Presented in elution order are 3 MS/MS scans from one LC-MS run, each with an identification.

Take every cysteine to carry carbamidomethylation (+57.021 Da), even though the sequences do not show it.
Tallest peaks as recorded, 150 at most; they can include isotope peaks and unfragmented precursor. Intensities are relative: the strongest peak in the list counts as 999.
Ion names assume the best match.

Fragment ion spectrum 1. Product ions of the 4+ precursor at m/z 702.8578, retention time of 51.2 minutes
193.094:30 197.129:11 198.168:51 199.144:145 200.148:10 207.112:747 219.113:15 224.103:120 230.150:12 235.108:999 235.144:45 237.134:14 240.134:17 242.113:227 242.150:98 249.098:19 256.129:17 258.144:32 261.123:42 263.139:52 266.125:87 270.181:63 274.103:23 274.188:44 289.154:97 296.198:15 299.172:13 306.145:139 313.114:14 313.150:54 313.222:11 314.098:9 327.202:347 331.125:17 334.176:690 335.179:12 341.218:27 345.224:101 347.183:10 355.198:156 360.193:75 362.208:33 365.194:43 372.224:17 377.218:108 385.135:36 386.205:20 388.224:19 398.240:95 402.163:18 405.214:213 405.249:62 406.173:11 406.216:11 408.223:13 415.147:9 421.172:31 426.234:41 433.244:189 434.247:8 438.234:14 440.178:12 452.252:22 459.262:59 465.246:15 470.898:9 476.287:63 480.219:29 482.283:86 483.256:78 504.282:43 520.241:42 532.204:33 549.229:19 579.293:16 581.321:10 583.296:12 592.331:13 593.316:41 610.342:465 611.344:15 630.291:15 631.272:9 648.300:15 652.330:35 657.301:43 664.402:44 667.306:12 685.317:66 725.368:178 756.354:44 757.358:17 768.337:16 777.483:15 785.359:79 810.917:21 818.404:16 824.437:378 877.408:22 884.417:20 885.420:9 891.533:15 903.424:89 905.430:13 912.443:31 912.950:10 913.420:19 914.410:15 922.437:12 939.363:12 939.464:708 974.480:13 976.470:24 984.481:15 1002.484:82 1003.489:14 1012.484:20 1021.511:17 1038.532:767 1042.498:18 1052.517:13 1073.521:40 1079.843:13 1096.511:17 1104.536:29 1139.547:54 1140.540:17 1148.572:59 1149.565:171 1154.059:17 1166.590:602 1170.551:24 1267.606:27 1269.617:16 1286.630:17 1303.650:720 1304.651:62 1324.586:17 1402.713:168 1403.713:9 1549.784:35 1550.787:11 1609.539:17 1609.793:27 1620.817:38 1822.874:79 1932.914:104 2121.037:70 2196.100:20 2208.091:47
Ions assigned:
y2: 274.188
y3: 345.224
y4: 482.283
y5: 610.342
y6: 725.368
y7: 824.437
y8: 939.464
y9: 1038.532
y10: 1166.590
y11: 1303.650
y11^2: 652.330
y12: 1402.713
y13: 1549.784
y14: 1620.817
y14^2: 810.917
y15^3: 579.293
y16: 1822.874
y19: 2121.037
y20: 2208.091
y20^2: 1104.536
b2: 235.108
b3: 334.176
b4: 433.244
b5: 504.282
y5-17: 593.316
y8-17: 922.437
y9-17: 1021.511
y10-18: 1148.572
y10-17: 1149.565
y11-17: 1286.630
y16-17^2: 903.424
y17-18: 1932.914
y19-17^2: 1052.517
b19-17^2: 984.481
a2: 207.112
a4: 405.249
a5: 476.287
internal VV: 199.144
internal AF: 219.113
internal PSG-18: 224.103
internal YV-28: 235.144
internal VH: 237.134
internal SGI-18: 240.134
internal PSG: 242.113
internal IQ: 242.150
internal APS: 256.129
internal SGI: 258.144
internal YV: 263.139
internal HQ: 266.125
internal VVA: 270.181
internal SDA: 274.103
internal GIQ: 299.172
internal QSD-18: 313.114
internal APSG: 313.150
internal QSD: 331.125
internal VAPS: 355.198
internal YVV: 362.208
internal VHQ: 365.194
internal SGIQ: 386.205
internal QSDA: 402.163
internal SDAF: 421.172
internal HQVD: 480.219
internal PSGIQ: 483.256
internal VV+i: 200.148
b3+i: 335.179
b4+i: 434.247
y5+i: 611.344
y11+i: 1304.651
y12+i: 1403.713
y13+i: 1550.787
Candidate: AYVVAPSGIQSDAFVHQVDVDQHAVR
Certainty: 0.99
Calculated monoisotopic mass: 2807.3991 Da
Error: +1.1 ppm

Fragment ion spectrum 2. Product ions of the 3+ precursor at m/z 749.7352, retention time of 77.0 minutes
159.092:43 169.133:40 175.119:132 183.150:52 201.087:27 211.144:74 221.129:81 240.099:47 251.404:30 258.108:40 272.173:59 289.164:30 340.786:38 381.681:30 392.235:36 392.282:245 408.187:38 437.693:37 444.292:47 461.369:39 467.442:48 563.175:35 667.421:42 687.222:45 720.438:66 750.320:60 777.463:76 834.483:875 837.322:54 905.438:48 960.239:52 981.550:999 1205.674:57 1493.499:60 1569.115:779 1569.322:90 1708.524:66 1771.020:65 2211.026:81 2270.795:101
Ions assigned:
y1: 175.119
y4: 444.292
y6: 720.438
y7: 777.463
y8: 834.483
y9: 981.550
y11-17: 1205.674
a2: 221.129
internal AE: 201.087
internal EQ-18: 240.099
internal EQ: 258.108
Candidate: TFKLDYGAEQIFGGYLLGVR
Certainty: 0.90
Calculated monoisotopic mass: 2246.1736 Da
Error: +4.5 ppm

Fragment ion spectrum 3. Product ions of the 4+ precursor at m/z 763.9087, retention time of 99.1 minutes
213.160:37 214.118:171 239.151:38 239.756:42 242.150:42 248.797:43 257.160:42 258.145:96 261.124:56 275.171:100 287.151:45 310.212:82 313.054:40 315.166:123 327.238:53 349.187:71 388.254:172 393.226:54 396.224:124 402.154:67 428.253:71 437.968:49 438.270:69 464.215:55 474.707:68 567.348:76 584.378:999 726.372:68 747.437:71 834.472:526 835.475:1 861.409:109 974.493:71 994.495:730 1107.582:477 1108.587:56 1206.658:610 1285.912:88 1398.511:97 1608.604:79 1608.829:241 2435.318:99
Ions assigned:
y2: 275.171
y3: 388.254
y5: 584.378
y6: 747.437
y7: 834.472
y8: 994.495
y9: 1107.582
y10: 1206.658
b3: 214.118
b5: 464.215
y2-18: 257.160
y2-17: 258.145
y5-17: 567.348
b9-18: 861.409
b10-18: 974.493
internal IV: 213.160
internal IQ: 242.150
internal YP: 261.124
internal PVI: 310.212
internal LSN: 315.166
internal PVIQ: 438.270
y7+i: 835.475
y9+i: 1108.587
Candidate: AAAYSLSQSIQWLSNLIVLCSYPVIQK
Certainty: 0.90
Calculated monoisotopic mass: 3051.6103 Da
Error: -1.5 ppm

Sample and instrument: Sample source (organism): Schistosoma mansoni. Sample details: material: esophageal fragment; time: adult, 45 days after mouse infection. Proteolytic enzyme: trypsin.